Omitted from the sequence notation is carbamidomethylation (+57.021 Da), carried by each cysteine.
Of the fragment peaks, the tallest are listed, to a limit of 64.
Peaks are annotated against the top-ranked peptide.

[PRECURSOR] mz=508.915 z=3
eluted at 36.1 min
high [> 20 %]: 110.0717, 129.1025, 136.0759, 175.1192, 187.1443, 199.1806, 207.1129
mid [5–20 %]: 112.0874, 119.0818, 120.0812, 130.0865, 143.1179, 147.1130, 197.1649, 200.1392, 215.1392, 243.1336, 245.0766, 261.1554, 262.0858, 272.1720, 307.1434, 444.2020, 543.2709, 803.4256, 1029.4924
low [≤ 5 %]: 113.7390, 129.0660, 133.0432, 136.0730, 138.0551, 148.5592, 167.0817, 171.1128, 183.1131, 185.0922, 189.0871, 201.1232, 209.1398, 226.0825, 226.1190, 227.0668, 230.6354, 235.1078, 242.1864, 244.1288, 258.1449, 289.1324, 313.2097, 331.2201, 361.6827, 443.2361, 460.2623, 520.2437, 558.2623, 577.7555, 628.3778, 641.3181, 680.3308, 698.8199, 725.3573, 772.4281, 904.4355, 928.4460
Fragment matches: [(175.1192, "y1"), (120.0812, "imm F"), (112.0874, "imm R-NH3"), (331.2201, "y2"), (361.6827, "y5²⁺"), (230.6354, "y3²⁺"), (698.8199, "y11²⁺"), (443.2361, "y3-NH3"), (313.2097, "y2-H2O"), (577.7555, "y9²⁺"), (460.2623, "y3"), (558.2623, "y4-NH3"), (520.2437, "y8²⁺"), (242.1864, "b2")]
Candidates:
  KLEDTTDFDERR | good
Mods: none
Formula: C63H101N19O25
Theoretical neutral mass: 1523.7216 Da
Order not fixed by the main ion series: T5-D7, F8-D9

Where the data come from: Protein digestion was performed with trypsin. MS used: Q Exactive.